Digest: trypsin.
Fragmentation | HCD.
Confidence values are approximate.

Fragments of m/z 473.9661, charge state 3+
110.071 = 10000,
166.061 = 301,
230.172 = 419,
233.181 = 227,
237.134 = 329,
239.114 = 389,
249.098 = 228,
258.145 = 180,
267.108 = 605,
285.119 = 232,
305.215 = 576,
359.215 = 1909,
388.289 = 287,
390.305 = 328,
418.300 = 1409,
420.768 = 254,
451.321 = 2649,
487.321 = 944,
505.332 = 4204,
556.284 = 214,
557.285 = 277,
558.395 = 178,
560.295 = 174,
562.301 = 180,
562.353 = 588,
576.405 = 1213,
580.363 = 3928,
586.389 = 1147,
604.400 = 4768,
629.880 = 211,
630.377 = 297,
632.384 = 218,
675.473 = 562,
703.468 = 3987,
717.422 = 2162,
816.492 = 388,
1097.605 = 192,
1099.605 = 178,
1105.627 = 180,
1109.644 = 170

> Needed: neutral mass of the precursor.
Using (m/z − 1.00728) × 3, the mass is 1418.876 Da.

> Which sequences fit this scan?
(+304.21)-LSVVHEK(+304.21)
Confidence: 99%

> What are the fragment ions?
y1 (451.321) | y2 (580.363) | y3 (717.422) | y3^2 (359.215) | y4 (816.492) | b1 (418.300) | b2 (505.332) | b3 (604.400) | b4 (703.468) | b5^2 (420.768) | y2-18 (562.353) | b2-18 (487.321) | b3-18 (586.389) | a1 (390.305) | a3 (576.405) | a4 (675.473) | int VH (237.134) | int HE-28 (239.114) | int HE-18 (249.098) | int HE (267.108) | H immonium (110.071) | whole tag (305.215)

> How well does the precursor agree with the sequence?
The error is +1.6 ppm relative to the theoretical m/z of 473.9654.

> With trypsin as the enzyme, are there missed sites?
None present.